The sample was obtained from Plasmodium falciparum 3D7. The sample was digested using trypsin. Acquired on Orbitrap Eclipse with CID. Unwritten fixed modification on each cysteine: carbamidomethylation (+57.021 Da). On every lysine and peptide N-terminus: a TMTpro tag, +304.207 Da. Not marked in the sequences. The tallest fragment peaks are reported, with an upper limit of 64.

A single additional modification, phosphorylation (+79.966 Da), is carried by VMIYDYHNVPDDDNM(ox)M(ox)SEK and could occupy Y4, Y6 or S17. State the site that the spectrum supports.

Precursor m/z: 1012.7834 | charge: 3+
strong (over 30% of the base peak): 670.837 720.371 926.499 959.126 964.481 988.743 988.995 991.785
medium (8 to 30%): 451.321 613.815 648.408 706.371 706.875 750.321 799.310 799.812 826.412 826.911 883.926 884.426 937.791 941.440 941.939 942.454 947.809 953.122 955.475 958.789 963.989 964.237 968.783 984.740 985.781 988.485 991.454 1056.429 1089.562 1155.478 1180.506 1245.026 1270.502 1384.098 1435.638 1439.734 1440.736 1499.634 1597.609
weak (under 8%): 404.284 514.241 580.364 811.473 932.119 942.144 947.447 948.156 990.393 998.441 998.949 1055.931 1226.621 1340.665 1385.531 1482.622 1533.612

What is seen for b8++ at 670.837, b9++ at 720.371 and y10 at 1597.609 fits S17 and does not fit Y6. Evidence: b8++ at 670.837, b9++ at 720.371 and b5 at 926.499. Fits S17. Does not fit Y4. The modified residue is S17: VMIYDYHNVPDDDNM(ox)M(ox)S(ph)EK.

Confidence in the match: high
Fragment ions:
mz,ion
451.32,y1
580.36,y2
1155.48,y6
1270.50,y7
1385.53,y8
1597.61,y10
799.31,y10++
1055.93,y14++
404.28,b1
648.41,b3
811.47,b4
926.50,b5
1089.56,b6
1226.62,b7
613.82,b7++
1340.67,b8
670.84,b8++
1439.73,b9
720.37,b9++
826.41,b11++
883.93,b12++
941.44,b13++
1499.63,y10-H3PO4
1533.61,y10-CH4SO
750.32,y10-H3PO4++
991.45,parent-CH4SO+++
514.24,int. YHNV
799.81,y10++ isotope
826.91,b11++ isotope
884.43,b12++ isotope
941.94,b13++ isotope
1056.43,y14++ isotope
1440.74,b9 isotope